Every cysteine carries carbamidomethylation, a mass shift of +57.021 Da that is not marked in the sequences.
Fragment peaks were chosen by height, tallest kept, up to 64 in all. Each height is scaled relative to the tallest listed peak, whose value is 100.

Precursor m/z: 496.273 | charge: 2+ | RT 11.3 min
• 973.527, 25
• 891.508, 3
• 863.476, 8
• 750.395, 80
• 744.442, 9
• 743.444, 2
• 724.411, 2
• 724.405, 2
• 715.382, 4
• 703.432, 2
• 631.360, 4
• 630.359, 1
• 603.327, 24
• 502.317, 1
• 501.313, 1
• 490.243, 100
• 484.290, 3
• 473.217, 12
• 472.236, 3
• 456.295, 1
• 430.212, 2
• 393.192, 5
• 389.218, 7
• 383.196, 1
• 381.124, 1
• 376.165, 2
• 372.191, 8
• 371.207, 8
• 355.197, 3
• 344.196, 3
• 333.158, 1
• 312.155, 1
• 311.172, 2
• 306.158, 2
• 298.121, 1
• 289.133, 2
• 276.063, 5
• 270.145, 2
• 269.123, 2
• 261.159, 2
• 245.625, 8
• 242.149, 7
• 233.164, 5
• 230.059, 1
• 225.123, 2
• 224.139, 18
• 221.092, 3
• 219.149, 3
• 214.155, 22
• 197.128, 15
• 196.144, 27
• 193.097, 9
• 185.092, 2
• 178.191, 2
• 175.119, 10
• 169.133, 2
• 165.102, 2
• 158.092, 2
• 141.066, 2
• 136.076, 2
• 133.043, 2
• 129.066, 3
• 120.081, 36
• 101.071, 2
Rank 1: QLFLPSMR
Certainty: secure
Also possible: none in contention
Modifications: none
Formula: C45H74N12O11S
Calculated mass: 990.5321 Da
Neutral mass: 990.531 Da
Order taken from the database: none
Ion assignments:
• 973.527, 25 ?
• 891.508, 3 ?
• 863.476, 8 y7
• 750.395, 80 y6
• 744.442, 9 ?
• 743.444, 2 ?
• 724.411, 2 ?
• 724.405, 2 ?
• 715.382, 4 ?
• 703.432, 2 ?
• 631.360, 4 ?
• 630.359, 1 ?
• 603.327, 24 y5
• 502.317, 1 ?
• 501.313, 1 ?
• 490.243, 100 y4
• 484.290, 3 b4-18
• 473.217, 12 y4-17
• 472.236, 3 y4-18
• 456.295, 1 ?
• 430.212, 2 ?
• 393.192, 5 y3
• 389.218, 7 b3
• 383.196, 1 ?
• 381.124, 1 ?
• 376.165, 2 y3-17
• 372.191, 8 b3-17
• 371.207, 8 b3-18
• 355.197, 3 ?
• 344.196, 3 ?
• 333.158, 1 ?
• 312.155, 1 ?
• 311.172, 2 ?
• 306.158, 2 y2
• 298.121, 1 ?
• 289.133, 2 y2-17
• 276.063, 5 ?
• 270.145, 2 ?
• 269.123, 2 ?
• 261.159, 2 int LF
• 245.625, 8 y4^2+
• 242.149, 7 b2
• 233.164, 5 int LF-28
• 230.059, 1 ?
• 225.123, 2 b2-17
• 224.139, 18 b2-18
• 221.092, 3 ?
• 219.149, 3 ?
• 214.155, 22 a2
• 197.128, 15 ?
• 196.144, 27 ?
• 193.097, 9 ?
• 185.092, 2 int PS
• 178.191, 2 ?
• 175.119, 10 y1
• 169.133, 2 ?
• 165.102, 2 ?
• 158.092, 2 y1-17
• 141.066, 2 ?
• 136.076, 2 ?
• 133.043, 2 ?
• 129.066, 3 ?
• 120.081, 36 imm(F)
• 101.071, 2 a1

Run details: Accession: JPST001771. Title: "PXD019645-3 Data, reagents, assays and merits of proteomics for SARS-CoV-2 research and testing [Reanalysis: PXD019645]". Experimental condition: material: cells. Proteins were cut into peptides with trypsin. Spectrometer: Orbitrap Fusion Lumos.